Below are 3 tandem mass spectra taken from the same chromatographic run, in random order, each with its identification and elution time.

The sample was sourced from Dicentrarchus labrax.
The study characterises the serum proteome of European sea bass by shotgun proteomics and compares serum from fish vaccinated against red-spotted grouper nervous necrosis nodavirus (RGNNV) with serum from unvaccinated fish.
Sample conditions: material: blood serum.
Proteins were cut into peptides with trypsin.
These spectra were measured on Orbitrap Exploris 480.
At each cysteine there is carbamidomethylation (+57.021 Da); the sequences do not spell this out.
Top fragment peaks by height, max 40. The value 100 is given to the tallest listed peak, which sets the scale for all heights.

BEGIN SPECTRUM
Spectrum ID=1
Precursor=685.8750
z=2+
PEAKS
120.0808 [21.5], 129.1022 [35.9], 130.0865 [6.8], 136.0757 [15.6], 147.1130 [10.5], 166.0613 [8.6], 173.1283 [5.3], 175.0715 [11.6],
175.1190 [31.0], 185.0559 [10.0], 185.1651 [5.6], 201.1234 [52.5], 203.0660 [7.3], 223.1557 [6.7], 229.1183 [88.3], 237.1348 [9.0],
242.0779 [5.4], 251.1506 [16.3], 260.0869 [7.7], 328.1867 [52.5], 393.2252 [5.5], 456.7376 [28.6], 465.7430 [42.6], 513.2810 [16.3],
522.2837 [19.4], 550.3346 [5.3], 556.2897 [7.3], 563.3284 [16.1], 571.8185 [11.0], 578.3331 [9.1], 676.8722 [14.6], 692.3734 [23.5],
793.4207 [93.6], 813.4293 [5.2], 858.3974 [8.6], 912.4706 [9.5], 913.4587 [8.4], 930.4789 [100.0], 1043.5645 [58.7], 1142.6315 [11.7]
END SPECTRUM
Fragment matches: y1 +R (175.1190) | y4 +FLQ (563.3284) | y5 +E (692.3734) | y6 +T (793.4207) | y7 +H (930.4789) | y7++ (465.7430) | y8 +L (1043.5645) | y8++ (522.2837) | y9 +V (1142.6315) | y9++ (571.8185) | b2 +DL (229.1183) | b3 +V (328.1867) | b5 +LH (578.3331) | y7-H2O (912.4706) | y7-NH3 (913.4587) | y7-H2O++ (456.7376) | y8-H2O++ (513.2810) | a2 (201.1234) | a5 (550.3346) | precursor-H2O++ (676.8722) | int. LH-CO (223.1557) | int. LH (251.1506) | imm F (120.0808)
Match: DLVLHTEFLQR
Assignment confidence: 0.99
Recorded at 62.4 min

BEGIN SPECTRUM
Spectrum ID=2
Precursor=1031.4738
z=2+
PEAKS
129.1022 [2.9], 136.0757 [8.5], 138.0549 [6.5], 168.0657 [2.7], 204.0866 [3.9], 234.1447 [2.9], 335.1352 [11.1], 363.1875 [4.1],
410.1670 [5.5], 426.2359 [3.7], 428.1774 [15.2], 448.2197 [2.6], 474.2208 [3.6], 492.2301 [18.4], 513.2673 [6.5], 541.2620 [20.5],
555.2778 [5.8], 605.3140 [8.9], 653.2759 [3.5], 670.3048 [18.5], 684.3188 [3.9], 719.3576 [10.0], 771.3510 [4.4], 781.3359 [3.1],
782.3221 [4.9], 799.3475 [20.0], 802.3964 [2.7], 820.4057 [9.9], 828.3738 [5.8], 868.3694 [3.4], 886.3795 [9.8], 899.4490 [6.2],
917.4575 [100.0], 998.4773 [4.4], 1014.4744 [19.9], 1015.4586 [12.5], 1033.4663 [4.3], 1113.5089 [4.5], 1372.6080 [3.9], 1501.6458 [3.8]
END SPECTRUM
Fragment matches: y5 (555.2778) | y6 +D (670.3048) | y7 +T (771.3510) | y8 +G (828.3738) | y10 +GI (998.4773) | y11 +N(deam) (1113.5089) | y13 +CV (1372.6080) | y14 +E (1501.6458) | b3 +NGY (335.1352) | b4 +L (448.2197) | y1-H2O (129.1022) | y6-NH3 (653.2759) | imm Y (136.0757)
Match: NGYLLECVN(deam)GIGTDYSGTK
Assignment confidence: 0.99
Recorded at 77.3 min

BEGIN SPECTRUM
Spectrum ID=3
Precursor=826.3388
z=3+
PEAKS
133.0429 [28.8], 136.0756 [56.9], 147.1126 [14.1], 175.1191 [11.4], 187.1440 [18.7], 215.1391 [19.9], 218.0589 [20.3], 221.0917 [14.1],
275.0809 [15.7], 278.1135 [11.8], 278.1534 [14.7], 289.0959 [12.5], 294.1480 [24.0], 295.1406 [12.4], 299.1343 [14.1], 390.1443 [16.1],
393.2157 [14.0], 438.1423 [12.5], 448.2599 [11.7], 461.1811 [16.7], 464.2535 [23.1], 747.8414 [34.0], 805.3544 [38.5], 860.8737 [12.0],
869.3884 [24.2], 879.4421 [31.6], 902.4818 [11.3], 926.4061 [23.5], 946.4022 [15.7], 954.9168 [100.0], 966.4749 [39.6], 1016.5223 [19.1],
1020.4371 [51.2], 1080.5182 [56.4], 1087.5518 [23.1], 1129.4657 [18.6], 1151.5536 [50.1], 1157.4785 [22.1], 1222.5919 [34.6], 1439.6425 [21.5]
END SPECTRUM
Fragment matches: y1 +R (175.1191) | y11++ (747.8414) | y12++ +N(deam) (805.3544) | y13++ +Q (869.3884) | y14++ +N (926.4061) | y15++ +G (954.9168) | y16++ +M (1020.4371) | y19++ +GGC (1157.4785) | b2 +YG (221.0917) | b3 +G (278.1135) | b4 +C (438.1423) | y13-NH3++ (860.8737) | y15-NH3++ (946.4022) | int. GC (218.0589) | int. GGC (275.0809) | imm C(cam) (133.0429) | imm Y (136.0756)
Match: YGGCMGNQN(deam)NFENERECLQR
Assignment confidence: 0.85
Recorded at 41.2 min